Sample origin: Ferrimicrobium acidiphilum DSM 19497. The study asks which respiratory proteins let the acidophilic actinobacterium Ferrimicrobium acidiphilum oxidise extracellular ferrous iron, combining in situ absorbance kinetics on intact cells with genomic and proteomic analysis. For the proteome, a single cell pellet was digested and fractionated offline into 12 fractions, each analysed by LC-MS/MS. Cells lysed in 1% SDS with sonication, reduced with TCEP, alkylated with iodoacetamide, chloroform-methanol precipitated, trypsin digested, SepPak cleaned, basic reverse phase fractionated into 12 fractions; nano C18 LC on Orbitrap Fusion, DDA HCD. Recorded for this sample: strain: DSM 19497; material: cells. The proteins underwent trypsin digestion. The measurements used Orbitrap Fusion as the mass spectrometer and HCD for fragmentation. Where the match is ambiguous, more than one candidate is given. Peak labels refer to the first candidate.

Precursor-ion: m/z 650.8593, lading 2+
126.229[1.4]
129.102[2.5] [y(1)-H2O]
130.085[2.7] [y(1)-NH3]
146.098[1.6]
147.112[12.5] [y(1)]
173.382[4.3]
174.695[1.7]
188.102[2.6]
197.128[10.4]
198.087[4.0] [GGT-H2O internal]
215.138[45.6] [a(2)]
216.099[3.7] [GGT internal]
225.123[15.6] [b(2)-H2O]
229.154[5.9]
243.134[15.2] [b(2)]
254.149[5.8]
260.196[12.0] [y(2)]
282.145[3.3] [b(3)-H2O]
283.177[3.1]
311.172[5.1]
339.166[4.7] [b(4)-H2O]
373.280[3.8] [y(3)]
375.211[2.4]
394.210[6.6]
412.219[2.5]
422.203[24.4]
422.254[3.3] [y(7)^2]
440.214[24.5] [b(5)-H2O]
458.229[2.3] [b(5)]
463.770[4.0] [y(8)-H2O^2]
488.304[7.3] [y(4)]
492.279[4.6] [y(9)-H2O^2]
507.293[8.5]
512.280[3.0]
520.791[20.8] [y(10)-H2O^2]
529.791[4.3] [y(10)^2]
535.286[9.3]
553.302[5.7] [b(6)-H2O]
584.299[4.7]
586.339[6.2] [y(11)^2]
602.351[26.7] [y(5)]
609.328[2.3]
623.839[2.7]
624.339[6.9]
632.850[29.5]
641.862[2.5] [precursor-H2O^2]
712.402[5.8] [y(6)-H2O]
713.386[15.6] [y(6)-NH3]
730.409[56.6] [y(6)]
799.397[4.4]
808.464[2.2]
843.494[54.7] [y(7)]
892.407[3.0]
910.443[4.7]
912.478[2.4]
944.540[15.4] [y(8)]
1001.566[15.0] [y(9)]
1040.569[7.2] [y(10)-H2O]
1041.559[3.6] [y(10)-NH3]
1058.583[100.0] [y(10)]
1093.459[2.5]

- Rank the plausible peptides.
  ELGGTLQNDILK
Estimated probability: 99%

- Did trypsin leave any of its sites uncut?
  No, none.

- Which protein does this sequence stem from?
  Methylmalonyl-CoA mutase large subunit (mutB, A0A0D8FW88), residues 178 to 189.